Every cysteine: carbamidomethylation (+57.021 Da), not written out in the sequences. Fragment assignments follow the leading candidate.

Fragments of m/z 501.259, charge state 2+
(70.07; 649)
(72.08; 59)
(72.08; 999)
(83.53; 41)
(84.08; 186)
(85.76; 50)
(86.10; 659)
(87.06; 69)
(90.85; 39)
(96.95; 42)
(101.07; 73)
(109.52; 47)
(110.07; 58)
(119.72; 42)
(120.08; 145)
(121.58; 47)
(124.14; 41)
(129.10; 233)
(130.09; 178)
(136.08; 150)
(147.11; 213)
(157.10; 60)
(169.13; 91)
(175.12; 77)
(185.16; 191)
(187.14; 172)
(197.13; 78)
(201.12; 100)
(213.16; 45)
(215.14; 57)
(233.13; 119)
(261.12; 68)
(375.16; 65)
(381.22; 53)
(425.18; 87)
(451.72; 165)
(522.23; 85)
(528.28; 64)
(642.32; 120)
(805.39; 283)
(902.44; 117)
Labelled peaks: 147.11 y1 | 381.22 y3 | 528.28 y4 | 642.32 y5 | 805.39 y6 | 902.44 y7 | 451.72 y7(2+) | 197.13 b2 | 129.10 y1-H2O | 130.09 y1-NH3 | 201.12 y2-NH3 | 169.13 a2 | 233.13 PY-CO internal | 261.12 PY internal | 375.16 PYN internal | 425.18 YNF internal | 70.07 imm. P | 72.08 imm. V | 84.08 imm. K-NH3 | 87.06 imm. N | 120.08 imm. F | 136.08 imm. Y
Sequence: VPYNFYAK, firm
Backbone bonds with an ion: 6 of 7 | Organism: Pseudoramibacter alactolyticus | Neutral mass: 1000.503 Da | Residues whose order the peaks leave open: Y6-A7

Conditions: The study covers Anaerostipes caccae and Pseudoramibacter alactolyticus. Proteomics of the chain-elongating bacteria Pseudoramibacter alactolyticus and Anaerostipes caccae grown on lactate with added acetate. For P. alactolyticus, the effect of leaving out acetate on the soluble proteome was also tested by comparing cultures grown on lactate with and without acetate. The sample: material: cells; time: mid-exponential phase. The proteins had been digested by trypsin. Spectra were acquired by HCD fragmentation; the instrument was Q Exactive.